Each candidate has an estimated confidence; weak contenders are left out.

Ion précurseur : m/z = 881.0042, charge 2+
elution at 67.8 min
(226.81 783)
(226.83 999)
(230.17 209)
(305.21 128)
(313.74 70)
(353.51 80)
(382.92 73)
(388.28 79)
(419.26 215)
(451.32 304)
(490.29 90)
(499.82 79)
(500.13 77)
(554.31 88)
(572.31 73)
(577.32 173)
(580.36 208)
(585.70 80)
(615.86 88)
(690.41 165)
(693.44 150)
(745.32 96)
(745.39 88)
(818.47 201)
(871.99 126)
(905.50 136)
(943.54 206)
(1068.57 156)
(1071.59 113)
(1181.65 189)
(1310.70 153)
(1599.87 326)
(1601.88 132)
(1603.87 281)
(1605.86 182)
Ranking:
- (tmtpro)-NASIQSYLEK(tmtpro), 0.99
Chemical formula: C66[13C]14H131N15[15N]4O24; Calculated monoisotopic mass: 1759.9965 Da; Backbone bonds with an ion: 9 of 9; Source protein: Aerobactin siderophore biosynthesis protein iucA (iucA, Q6MMQ0); Residues: 237-246
Fragment annotation: tag ion at 305.21, b1 at 419.26, y1 at 451.32, b2 at 490.29, b3 at 577.32, y2 at 580.36, b4 at 690.41, y3 at 693.44, b5 at 818.47, b6 at 905.50, y5 at 943.54, b7 at 1068.57, y6 at 1071.59, b8 at 1181.65, b9 at 1310.70

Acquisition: The sample originates from Bdellovibrio bacteriovorus HD100. Sample details: strain: HD100 and K-12 MG1655; material: cell pellet; genotype: wild type; medium: Ca/HEPES buffer. Proteins were proteolysed with trypsin. Measured on Orbitrap Fusion Lumos.